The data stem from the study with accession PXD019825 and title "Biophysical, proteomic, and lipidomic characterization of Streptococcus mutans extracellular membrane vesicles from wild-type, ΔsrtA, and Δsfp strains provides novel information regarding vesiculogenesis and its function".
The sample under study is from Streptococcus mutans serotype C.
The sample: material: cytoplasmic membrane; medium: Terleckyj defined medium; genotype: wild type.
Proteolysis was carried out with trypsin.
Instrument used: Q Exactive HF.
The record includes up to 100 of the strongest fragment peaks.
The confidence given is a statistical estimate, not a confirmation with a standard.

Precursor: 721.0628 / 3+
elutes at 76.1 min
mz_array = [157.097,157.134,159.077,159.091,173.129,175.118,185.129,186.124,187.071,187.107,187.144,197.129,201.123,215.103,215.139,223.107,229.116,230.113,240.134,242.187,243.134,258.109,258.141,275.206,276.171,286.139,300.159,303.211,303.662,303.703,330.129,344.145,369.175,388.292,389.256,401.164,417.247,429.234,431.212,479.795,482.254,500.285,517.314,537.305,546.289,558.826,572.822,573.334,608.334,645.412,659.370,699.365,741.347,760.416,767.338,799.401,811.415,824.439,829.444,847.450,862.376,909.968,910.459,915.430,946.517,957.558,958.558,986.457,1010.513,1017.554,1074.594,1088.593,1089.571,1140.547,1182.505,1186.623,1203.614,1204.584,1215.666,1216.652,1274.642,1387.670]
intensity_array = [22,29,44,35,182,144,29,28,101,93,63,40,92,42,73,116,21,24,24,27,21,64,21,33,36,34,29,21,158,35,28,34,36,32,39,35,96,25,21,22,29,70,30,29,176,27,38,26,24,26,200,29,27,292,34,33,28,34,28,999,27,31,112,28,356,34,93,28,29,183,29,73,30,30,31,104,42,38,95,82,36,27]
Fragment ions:
175.118 → y(1)+ +R
417.247 → y(3)+ +IE
546.289 → y(4)+ +E
659.370 → y(5)+ +I
760.416 → y(6)+ +T
847.450 → y(7)+ +S
946.517 → y(8)+ +V
1017.554 → y(9)+ +A
1088.593 → y(10)+ +A
1203.614 → y(11)+ +D
1274.642 → y(12)+ +A
276.171 → b(2)+ +KF
389.256 → b(3)+ +I
517.314 → b(4)+ +Q
645.412 → b(5)+ +K
958.558 → b(8)+ +ELA
479.795 → b(8)++
537.305 → b(9)++ +D
572.822 → b(10)++ +A
1215.666 → b(11)+ +A
608.334 → b(11)++
829.444 → y(7)-H2O+
186.124 → b(3)-H2O++
500.285 → b(4)-NH3+
157.134 → LA-CO internal
159.077 → AD-CO internal
185.129 → LA internal
187.071 → AD internal
187.107 → VS internal
187.144 → TI-CO internal
197.129 → TI-H2O internal
215.139 → TI internal
243.134 → EL internal
258.109 → ADA internal
431.212 → STIE internal
Suggested sequence: KFIQKELADAAVSTIEIER
Estimated confidence: 90%
Mods: none
Formula: C96H161N25O31
Calculated mass: 2160.1790 Da
Matched intensity: 65%
Cleavages seen: 15 of 18
Taxon: Streptococcus mutans